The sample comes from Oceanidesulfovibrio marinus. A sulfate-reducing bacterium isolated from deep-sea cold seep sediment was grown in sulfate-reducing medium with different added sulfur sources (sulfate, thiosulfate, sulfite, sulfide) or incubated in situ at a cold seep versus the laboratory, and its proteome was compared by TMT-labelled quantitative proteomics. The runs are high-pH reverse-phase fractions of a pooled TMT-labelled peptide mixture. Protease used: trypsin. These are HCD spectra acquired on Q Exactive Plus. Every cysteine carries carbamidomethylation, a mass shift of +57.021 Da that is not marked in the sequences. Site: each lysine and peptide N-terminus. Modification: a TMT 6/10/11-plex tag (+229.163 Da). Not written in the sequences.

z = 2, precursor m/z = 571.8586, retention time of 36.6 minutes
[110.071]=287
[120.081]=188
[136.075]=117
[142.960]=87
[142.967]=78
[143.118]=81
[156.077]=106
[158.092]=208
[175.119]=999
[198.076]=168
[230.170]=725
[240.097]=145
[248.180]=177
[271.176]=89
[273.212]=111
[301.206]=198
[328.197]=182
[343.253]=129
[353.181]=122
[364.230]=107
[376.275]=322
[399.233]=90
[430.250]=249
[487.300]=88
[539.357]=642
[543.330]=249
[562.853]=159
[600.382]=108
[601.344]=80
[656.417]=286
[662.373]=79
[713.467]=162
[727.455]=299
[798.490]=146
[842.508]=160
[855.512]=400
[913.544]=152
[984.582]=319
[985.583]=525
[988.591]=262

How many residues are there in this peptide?
It has 9 residues.

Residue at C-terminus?
R, arginine.

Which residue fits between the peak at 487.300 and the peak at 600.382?
A gap of 113.082 fits leucine or isoleucine (L/I), residue mass 113.084.

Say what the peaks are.
158.09 y1-NH3, 175.12 y1, 230.17 whole tag, 271.18 y2-NH3, 273.21 a1, 301.21 b1, 328.20 y3-NH3, 399.23 y4-NH3, 430.25 b2, 487.30 y5, 543.33 b3, 562.85 p-H2O^2, 600.38 y6, 656.42 b4, 713.47 y7, 727.46 b5, 798.49 b6, 842.51 y8, 855.51 b7

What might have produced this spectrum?
AELLAAGIR, confident, 99%

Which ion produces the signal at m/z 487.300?
The peak at m/z 487.300 comes from y5, that is, the last 5 residues (AAGIR), charge 1+.

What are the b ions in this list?
b1, b2, b3, b4, b5, b6 and b7.

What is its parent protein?
CoA-disulfide reductase (E8L03_02275, A0ABX6NE03), residues 64 to 72; number of other genes with the same peptide: 1.

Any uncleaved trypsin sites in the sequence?
It has none.